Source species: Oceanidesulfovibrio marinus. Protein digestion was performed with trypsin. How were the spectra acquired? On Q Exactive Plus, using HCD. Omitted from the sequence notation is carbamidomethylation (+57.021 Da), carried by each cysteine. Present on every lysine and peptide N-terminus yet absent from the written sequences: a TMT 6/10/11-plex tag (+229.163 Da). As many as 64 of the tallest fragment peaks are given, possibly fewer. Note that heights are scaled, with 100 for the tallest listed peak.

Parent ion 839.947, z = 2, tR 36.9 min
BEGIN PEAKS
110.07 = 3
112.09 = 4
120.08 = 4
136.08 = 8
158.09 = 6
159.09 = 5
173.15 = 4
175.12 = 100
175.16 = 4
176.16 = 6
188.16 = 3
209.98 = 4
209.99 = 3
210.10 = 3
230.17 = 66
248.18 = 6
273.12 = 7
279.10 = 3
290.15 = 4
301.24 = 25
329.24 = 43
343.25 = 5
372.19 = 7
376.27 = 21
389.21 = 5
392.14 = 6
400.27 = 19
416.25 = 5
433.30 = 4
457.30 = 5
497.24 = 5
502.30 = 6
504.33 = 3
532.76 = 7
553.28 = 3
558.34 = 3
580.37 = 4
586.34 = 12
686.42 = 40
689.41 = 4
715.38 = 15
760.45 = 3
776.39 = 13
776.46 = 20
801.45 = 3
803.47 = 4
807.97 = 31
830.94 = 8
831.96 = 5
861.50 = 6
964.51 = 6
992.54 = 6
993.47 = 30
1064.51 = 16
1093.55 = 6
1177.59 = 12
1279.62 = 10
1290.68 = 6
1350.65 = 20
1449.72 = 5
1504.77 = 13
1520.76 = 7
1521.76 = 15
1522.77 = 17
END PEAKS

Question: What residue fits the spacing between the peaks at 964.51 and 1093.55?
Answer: The match is glutamate (E): gap 129.04, residue mass 129.04.

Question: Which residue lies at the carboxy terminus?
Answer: Arginine, i.e. R.

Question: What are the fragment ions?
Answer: 112.09 = R-NH3 immonium | 136.08 = Y immonium | 158.09 = y1-NH3 | 175.12 = y1 | 230.17 = whole tag | 273.12 = y2-NH3 | 279.10 = int. YD | 290.15 = y2 | 301.24 = a1 | 329.24 = b1 | 372.19 = y3-NH3 | 389.21 = y3 | 400.27 = b2 | 457.30 = b3 | 502.30 = y4 | 558.34 = a4 | 586.34 = b4 | 686.42 = y6 | 715.38 = b5 | 801.45 = y7 | 830.94 = precursor-H2O++ | 964.51 = y8 | 993.47 = b7 | 1064.51 = b8 | 1093.55 = y9 | 1177.59 = b9 | 1279.62 = y11 | 1290.68 = b10 | 1350.65 = y12 | 1504.77 = b12

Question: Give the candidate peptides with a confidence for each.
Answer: VAGEEYDAIIVDR, probability 0.99